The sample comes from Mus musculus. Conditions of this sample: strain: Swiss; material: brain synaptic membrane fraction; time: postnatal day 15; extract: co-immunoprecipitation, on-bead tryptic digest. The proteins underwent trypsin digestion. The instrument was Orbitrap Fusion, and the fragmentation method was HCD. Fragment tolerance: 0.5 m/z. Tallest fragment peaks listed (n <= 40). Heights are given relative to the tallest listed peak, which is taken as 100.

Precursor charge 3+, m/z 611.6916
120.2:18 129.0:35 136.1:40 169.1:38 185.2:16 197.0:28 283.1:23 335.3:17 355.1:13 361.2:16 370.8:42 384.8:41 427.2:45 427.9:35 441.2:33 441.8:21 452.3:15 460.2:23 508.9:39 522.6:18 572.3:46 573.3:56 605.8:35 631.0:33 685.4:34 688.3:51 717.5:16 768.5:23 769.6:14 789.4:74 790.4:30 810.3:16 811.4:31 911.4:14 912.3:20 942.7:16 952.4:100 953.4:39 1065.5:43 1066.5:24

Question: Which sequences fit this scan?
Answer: SRSLKPVLYTDLVVSR
How sure: confident

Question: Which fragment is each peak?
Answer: 136.1: immonium Y; 335.3: b6++; 361.2: y3; 384.8: b7++; 441.2: b8++; 460.2: y4; 522.6: b9++; 572.3: b5; 573.3: y5; 605.8: p-H2O+++; 631.0: b11++; 688.3: y6; 768.5: b7; 769.6: b7 iso1; 789.4: y7; 790.4: y7 iso1; 952.4: y8; 953.4: y8 iso1; 1065.5: y9; 1066.5: y9 iso1

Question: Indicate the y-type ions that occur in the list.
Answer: y3, y4, y5, y6, y7, y8 and y9.

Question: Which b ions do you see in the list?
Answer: b5, b6, b7, b8, b9 and b11.

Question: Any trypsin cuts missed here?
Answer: It contains 1, located after R2.

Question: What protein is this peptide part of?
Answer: Isoform 2 of PH and SEC7 domain-containing protein 1 (Psd, Q5DTT2-2), residues 42 to 57.